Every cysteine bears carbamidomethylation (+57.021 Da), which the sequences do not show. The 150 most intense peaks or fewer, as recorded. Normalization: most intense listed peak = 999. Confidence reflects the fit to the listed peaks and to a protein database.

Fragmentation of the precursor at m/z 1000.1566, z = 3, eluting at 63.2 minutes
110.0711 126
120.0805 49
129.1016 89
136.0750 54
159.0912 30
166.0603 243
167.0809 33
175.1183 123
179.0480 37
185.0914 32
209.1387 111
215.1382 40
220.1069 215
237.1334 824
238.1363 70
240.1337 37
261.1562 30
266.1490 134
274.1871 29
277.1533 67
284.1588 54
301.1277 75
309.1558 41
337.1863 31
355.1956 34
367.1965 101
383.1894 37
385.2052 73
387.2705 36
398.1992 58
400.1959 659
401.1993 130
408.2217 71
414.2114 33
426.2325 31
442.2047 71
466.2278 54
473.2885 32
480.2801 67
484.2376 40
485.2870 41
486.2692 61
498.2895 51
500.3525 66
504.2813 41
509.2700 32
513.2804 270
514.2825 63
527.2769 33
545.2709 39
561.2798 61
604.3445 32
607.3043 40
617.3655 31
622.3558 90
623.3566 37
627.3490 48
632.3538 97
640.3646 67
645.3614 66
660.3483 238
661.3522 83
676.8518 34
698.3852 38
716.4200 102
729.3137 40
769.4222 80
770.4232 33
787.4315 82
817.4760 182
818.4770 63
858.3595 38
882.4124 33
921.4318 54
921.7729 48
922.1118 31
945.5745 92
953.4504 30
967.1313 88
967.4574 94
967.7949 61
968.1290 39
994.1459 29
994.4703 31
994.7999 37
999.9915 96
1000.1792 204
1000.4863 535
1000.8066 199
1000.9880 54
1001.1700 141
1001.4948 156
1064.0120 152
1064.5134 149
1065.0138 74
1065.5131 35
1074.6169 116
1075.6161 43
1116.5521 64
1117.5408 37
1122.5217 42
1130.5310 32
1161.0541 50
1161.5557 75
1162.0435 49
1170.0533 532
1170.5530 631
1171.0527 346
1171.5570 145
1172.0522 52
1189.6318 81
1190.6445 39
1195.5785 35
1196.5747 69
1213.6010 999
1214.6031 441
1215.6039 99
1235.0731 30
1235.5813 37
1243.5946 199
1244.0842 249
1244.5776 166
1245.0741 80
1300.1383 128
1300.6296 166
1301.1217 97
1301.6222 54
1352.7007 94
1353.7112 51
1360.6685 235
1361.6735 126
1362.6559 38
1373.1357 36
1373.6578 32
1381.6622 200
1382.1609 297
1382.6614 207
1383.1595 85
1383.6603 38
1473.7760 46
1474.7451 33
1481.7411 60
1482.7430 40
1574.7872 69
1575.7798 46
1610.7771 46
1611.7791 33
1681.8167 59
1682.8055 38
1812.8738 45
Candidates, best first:
1) VHYLFPDGKEMAEEYDEKTSELLVR (99%)
Elemental formula: C134H204N32O44S
Calculated mass: 2997.4430 Da
Precursor error: +1.7 ppm
Explained intensity: 53%
From protein: Protein DPCD (DPCD, Q9BVM2)
Neutral mass: 2997.448 Da
Residues whose order the peaks leave open: P6-D7, G8-E10, S20-E21
Peak labels:
mz,ion
110.07,H immonium
120.08,F immonium
136.08,Y immonium
175.12,y1
209.14,a2
237.13,b2
238.14,b2 isotope
274.19,y2
277.15,int YL
301.13,int HY
387.27,y3
398.20,int PDGK
400.20,b3
401.20,b3 isotope
414.21,int HYL
473.29,y8++
485.29,a4
500.35,y4
513.28,b4
514.28,b4 isotope
561.28,int HYLF
632.35,a5
660.35,b5
661.35,b5 isotope
676.85,y11++
716.42,y6
817.48,y7
818.48,y7 isotope
945.57,y8
967.13,y24+++
967.46,y24+++ isotope
967.79,y24+++ 2nd isotope
968.13,y24+++ 3rd isotope
994.15,parent-H2O+++
1064.01,y18++
1064.51,y18++ isotope
1065.01,y18++ 2nd isotope
1065.51,y18++ 3rd isotope
1074.62,y9
1075.62,y9 isotope
1161.05,y20-H2O++
1161.56,y20-H2O++ isotope
1170.05,y20++
1170.55,y20++ isotope
1171.05,y20++ 2nd isotope
1171.56,y20++ 3rd isotope
1189.63,y10
1190.64,y10 isotope
1243.59,y21++
1300.14,y22++
1300.63,y22++ isotope
1301.12,y22++ 2nd isotope
1301.62,y22++ 3rd isotope
1352.70,y11
1353.71,y11 isotope
1373.14,y23-NH3++
1381.66,y23++
1382.16,y23++ isotope
1382.66,y23++ 2nd isotope
1383.16,y23++ 3rd isotope
1481.74,y12
1482.74,y12 isotope
1610.78,y13
1611.78,y13 isotope
1681.82,y14
1812.87,y15

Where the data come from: The sample derives from Homo sapiens. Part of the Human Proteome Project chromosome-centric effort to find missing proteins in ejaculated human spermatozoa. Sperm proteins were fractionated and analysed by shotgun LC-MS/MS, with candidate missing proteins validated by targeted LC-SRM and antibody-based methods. The sample: material: ejaculated spermatozoa. Proteolysis was carried out with trypsin. Fragmentation mode: HCD.